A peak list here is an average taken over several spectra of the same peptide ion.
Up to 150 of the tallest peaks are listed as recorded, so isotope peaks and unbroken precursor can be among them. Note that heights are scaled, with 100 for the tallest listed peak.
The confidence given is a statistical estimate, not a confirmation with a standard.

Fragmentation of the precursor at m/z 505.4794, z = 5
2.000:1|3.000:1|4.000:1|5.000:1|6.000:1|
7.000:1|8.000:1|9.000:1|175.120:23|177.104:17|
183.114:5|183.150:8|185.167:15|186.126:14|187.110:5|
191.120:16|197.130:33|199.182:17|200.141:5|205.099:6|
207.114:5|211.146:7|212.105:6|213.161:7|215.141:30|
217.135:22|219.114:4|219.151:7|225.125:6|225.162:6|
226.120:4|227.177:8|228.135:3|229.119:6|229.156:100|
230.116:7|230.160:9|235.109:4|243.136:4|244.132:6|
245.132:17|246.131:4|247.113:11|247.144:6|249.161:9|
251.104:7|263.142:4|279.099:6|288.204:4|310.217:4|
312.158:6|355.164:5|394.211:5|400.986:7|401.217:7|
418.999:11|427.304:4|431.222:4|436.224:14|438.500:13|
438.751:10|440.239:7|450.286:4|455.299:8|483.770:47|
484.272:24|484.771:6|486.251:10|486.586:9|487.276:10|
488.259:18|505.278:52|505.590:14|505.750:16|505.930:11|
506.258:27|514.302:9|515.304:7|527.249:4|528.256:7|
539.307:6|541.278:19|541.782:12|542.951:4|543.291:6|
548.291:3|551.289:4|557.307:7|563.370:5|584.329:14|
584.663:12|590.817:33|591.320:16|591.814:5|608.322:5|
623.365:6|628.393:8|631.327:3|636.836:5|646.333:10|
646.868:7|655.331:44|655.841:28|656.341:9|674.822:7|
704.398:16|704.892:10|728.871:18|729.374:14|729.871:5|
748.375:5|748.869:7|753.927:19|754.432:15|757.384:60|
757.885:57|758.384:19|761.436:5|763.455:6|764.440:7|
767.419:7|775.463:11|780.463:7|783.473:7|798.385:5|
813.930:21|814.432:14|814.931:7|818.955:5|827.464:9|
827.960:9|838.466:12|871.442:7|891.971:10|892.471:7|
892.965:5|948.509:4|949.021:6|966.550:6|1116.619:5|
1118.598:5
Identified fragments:
175.120 y1+ +R
483.770 y8++
541.278 y9++ +D
590.817 y10++ +V
394.211 y10+++
655.331 y11++ +E
728.871 y12++ +F
486.251 y12+++
757.384 y13++ +G
813.930 y14++ +L
542.951 y14+++
891.971 y16++ +GV
948.509 y17++ +L
243.136 b2+ +EL
646.333 y11-H2O++
748.375 y13-H2O++
748.869 y13-NH3++
225.125 b2-H2O+
312.158 b3-H2O+
780.463 b8-H2O+
215.141 a2+
484.272 y8++ iso1
484.771 y8++ iso2
486.586 y12+++ iso1
541.782 y9++ iso1
543.291 y14+++ iso1
591.320 y10++ iso1
591.814 y10++ iso2
655.841 y11++ iso1
656.341 y11++ iso2
729.374 y12++ iso1
729.871 y12++ iso2
757.885 y13++ iso1
758.384 y13++ iso2
814.432 y14++ iso1
814.931 y14++ iso2
892.471 y16++ iso1
892.965 y16++ iso2
949.021 y17++ iso1
Putative peptide: ELSLGKLGVLGFEVDHERNLAAR
P(correct): 99%
Modifications: none
Calculated mass: 2522.3605 Da
Intensity explained: 39%
Protein: Acetate kinase (ackA, P0A6A3)
Protein positions: 343-365
Order not fixed by the main ion series: E1-L2, S3-K6, G8-V9, H16-A22

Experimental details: The biological material was derived from Escherichia coli. Fragmentation = HCD.